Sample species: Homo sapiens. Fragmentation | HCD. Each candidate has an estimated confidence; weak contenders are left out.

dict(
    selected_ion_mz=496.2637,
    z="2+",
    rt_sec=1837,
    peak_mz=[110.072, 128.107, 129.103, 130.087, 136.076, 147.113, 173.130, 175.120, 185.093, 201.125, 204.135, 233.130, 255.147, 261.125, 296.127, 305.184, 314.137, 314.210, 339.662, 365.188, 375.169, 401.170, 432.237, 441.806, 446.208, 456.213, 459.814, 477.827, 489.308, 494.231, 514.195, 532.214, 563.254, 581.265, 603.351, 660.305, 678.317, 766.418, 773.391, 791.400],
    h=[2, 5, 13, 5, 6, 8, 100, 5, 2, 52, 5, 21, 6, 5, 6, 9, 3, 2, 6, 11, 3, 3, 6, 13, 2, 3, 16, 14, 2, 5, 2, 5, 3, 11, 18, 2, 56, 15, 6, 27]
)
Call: TVLPSESMK - very high
Protein match: Transcription initiation factor TFIID subunit 6 (TAF6, P49848)
Species: Homo sapiens
Measured neutral mass: 990.513 Da
Residues the ladder does not order: T1-V2, S7-M8
Annotated peaks: {"y1-H2O": 129.10, "y1-NH3": 130.09, "y1": 147.11, "a2": 173.13, "internal PS": 185.09, "b2": 201.13, "internal PSE-H2O": 296.13, "internal PSE": 314.14, "b3": 314.21, "y6^2": 339.66, "y3": 365.19, "internal PSES": 401.17, "y4": 494.23, "internal PSESM": 532.21, "y5-H2O": 563.25, "y5": 581.27, "y6-H2O": 660.31, "y6": 678.32, "y7-H2O": 773.39, "y7": 791.40}